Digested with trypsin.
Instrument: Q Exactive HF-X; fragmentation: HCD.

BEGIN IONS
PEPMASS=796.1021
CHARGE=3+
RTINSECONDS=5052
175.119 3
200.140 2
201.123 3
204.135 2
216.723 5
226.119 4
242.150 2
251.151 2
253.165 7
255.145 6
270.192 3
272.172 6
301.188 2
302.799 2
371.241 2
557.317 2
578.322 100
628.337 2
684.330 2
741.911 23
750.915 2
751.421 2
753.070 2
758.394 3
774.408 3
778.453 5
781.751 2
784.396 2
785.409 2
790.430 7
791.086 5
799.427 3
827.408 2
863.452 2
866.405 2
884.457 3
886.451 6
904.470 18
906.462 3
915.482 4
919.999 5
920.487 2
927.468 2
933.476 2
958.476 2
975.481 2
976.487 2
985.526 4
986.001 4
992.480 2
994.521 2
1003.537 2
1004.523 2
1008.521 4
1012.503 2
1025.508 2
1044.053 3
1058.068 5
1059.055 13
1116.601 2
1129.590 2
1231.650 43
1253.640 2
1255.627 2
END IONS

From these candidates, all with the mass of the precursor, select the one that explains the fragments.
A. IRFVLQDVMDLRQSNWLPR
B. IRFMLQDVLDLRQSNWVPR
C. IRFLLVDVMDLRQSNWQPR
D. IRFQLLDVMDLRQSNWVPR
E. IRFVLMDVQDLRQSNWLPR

Select B (IRFMLQDVLDLRQSNWVPR).

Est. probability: 99%
Ions assigned:
y1	175.12
internal LQ	242.15
b2-NH3	253.17
y2-NH3	255.15
b2	270.19
y2	272.17
y3	371.24
y4	557.32
y9^2	578.32
y12^2	741.91
b12^2	750.92
b12^2 iso1	751.42
y6	758.39
prec-NH3^3	790.43
y13^2	799.43
y14^2	863.45
y7	886.45
b7	904.47
b15^2	915.48
y15^2	920.00
y16^2	985.53
b8	1003.54
b16^2	1008.52
b17^2	1058.07
y17^2	1059.06
b10	1231.65
y10-NH3	1253.64